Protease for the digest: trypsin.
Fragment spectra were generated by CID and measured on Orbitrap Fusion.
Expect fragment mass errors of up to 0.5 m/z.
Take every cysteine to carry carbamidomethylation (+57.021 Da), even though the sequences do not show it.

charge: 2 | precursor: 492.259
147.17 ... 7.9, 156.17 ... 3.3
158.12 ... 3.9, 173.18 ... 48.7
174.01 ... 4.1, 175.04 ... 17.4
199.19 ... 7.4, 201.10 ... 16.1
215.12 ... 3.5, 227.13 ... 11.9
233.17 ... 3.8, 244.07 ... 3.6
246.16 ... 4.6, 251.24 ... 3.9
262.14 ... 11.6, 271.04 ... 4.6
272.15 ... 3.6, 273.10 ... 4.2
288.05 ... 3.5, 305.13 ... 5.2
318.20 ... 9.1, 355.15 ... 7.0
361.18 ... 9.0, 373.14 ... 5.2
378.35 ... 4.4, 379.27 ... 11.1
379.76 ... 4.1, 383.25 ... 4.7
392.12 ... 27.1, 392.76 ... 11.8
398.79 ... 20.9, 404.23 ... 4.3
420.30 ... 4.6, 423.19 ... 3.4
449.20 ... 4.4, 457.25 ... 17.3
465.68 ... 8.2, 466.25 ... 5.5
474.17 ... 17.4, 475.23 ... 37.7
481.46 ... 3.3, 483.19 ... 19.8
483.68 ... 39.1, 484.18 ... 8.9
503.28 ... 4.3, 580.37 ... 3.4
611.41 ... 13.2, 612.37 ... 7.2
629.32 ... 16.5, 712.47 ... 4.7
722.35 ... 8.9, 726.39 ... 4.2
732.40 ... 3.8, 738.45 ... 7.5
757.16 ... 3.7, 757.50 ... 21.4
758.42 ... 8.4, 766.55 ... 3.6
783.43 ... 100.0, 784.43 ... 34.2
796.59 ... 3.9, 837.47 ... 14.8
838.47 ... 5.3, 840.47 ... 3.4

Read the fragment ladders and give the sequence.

Charge 2+ and m/z 492.259 put the neutral mass of the precursor at 982.503 Da.

For the y series, read from the C-terminus and start from water plus a proton (19.018):
y1 147.17: +128.15 = K/Q
y2 262.14: +114.97 = D
y3 361.18: +99.04 = V
y4 474.17: +112.99 = L/I
y5 611.41: +137.24 = H
y6 726.39: +114.98 = D
y7 783.43: +57.04 = G
From the final y ion to the full peptide (MH+): 200.08 = a gap that could be A + E, or L/I + S, or T + V

b-ion series, N-terminus onward, starting at 1.007 (a proton):
b2 201.10: +200.09 = a gap that could be A + E, or L/I + S, or T + V
b4 373.14: +172.04 = a gap that could be A + T, or D + G
b ion 722.35: +349.21 = a gap that could be W + Y
b ion 837.47: +115.12 = D
From the last b ion to the whole peptide (MH+ - H2O): 128.03 = K/Q

Putting the steps together: <200.09>GDHLVD(K/Q). This is not a full sequence. Each L may be isoleucine.

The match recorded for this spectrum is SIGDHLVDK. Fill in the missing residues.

200.09: SI, 200.116 by calculation
Its calculated mass is 982.508 Da, and the precursor gives 982.503.

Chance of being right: 99%
Assigned peaks:
147.17 y1
262.14 y2
361.18 y3
474.17 y4
611.41 y5
726.39 y6
783.43 y7
392.12 y7 2+
201.10 b2
373.14 b4
722.35 b7
837.47 b8
244.07 y2-H2O
457.25 y4-NH3
355.15 b4-H2O
173.18 a2
483.68 precursor-H2O 2+
784.43 y7 13C
838.47 b8 13C